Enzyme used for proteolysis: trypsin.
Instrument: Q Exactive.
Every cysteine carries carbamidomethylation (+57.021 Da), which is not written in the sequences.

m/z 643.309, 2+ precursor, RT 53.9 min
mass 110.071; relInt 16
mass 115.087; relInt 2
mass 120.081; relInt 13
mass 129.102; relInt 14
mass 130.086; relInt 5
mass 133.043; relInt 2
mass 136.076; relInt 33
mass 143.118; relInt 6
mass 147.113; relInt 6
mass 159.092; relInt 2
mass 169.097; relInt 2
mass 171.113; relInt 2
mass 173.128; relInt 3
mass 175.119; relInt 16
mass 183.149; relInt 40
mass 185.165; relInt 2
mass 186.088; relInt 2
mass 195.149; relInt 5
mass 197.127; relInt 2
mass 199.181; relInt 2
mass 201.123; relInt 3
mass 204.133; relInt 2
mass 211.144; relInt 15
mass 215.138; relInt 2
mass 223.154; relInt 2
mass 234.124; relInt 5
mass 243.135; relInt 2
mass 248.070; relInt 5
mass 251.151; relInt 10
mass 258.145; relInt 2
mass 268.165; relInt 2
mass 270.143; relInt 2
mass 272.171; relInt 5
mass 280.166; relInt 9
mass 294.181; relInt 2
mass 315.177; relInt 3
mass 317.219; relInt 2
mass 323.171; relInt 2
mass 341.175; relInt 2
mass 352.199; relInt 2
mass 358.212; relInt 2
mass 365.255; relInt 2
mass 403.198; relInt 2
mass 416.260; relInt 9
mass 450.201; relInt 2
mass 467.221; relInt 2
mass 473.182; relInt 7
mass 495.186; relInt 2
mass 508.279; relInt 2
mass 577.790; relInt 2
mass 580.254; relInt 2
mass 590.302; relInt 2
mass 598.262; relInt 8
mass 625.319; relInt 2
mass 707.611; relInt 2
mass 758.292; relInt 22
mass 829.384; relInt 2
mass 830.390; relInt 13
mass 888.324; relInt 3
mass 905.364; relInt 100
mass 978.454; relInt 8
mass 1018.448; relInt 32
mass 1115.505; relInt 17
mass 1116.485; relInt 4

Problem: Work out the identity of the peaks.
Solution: 175.119 = y1, 467.221 = y3, 598.262 = y4, 758.292 = y5, 905.364 = y6, 1018.448 = y7, 1115.505 = y8, 171.113 = b2, 268.165 = b3, 450.201 = y3-NH3, 580.254 = y4-H2O, 143.118 = a2, 169.097 = int AP, 183.149 = int PI-CO, 211.144 = int PI, 358.212 = int PIF, 120.081 = F immonium, 133.043 = C(cam) immonium, 136.076 = Y immonium

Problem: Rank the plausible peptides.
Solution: VAPIFCMYER [near certain]

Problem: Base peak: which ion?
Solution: For m/z 905.364, the assignment is y6: the last 6 residues (FCMYER), charge 1+.

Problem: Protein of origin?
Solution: Carboxylic ester hydrolase (409801, A0A7M7R759), residues 374 to 383.

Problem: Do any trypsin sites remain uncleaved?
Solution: Zero.

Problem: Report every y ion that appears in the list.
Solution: y1, y3, y4, y5, y6, y7 and y8.